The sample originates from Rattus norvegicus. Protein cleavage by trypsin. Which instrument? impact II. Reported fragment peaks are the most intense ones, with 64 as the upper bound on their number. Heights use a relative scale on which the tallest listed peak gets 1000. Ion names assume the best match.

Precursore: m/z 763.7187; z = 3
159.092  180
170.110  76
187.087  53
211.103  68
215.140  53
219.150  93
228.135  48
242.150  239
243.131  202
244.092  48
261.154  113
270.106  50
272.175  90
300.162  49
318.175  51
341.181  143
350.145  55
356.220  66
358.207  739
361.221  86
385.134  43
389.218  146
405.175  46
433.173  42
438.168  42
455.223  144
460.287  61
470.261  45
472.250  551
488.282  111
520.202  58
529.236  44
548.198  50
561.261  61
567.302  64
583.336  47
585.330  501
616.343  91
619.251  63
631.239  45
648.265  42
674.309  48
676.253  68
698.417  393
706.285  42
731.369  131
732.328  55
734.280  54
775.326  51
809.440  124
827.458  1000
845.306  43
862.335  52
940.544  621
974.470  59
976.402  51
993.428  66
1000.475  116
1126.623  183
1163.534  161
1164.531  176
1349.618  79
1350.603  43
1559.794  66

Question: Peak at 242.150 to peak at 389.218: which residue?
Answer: Peak-to-peak difference 147.068; matches phenylalanine (F), residue mass 147.068.

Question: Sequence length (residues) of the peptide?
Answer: Residues: 20.

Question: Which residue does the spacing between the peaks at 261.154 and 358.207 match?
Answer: The residue matching the gap of 97.053 is proline (P), residue mass 97.053.

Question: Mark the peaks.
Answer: y2 at 261.15, y3 at 358.21, y4 at 472.25, y5 at 585.33, y6 at 698.42, y7 at 827.46, y8 at 940.54, y9 at 1126.62, b3 at 242.15, b4 at 389.22, b5 at 488.28, b6 at 616.34, b7 at 731.37, b10 at 1000.48, b11 at 1163.53, b12 at 1349.62, y3-NH3 at 341.18, y4-NH3 at 455.22, y7-H2O at 809.44, a4 at 361.22, a5 at 460.29, internal VQ at 228.14, internal QD at 244.09, internal PDG at 270.11, internal DPDG at 385.13, internal PDGY at 433.17, internal EILN at 470.26, internal PDGYW at 619.25, internal PDGYWI at 732.33, immonium W at 159.09, b11 iso1 at 1164.53

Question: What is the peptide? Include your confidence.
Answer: GLAFVQDPDGYWIEILNPNK
Estimated confidence: near certain
Alternative assignments: none close

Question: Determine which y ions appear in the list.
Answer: y2, y3, y4, y5, y6, y7, y8 and y9.

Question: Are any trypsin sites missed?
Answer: No.